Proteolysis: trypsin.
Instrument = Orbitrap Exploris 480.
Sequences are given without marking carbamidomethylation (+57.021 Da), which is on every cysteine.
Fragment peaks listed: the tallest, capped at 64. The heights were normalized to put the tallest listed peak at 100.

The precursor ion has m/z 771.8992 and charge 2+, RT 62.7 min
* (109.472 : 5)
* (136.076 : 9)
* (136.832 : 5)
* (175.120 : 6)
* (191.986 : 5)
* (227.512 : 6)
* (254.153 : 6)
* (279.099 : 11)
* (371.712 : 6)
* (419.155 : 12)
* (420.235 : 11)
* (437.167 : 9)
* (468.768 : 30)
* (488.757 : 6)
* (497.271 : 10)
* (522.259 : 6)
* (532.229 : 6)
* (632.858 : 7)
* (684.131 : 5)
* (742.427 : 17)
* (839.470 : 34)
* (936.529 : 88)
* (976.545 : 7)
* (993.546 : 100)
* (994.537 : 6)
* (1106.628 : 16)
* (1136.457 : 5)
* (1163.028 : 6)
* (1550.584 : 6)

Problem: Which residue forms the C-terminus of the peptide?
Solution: It is arginine (R).

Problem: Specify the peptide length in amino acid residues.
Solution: Its length is 14 residues.

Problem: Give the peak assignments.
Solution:
175.120  y1
742.427  y6
839.470  y7
420.235  y7++
936.529  y8
468.768  y8++
993.546  y9
497.271  y9++
1106.628  y10
632.858  y12++
279.099  b2
437.167  b4
488.757  y9-NH3++
419.155  b4-H2O
136.076  imm Y

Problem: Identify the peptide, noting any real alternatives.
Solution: YDGTLGPPPVENKR (high, 99%)

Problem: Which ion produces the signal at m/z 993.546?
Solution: Identity of m/z 993.546: y9 - the last 9 residues (GPPPVENKR), charge 1+.

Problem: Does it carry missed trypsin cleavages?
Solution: Number missed: 1, directly after K13.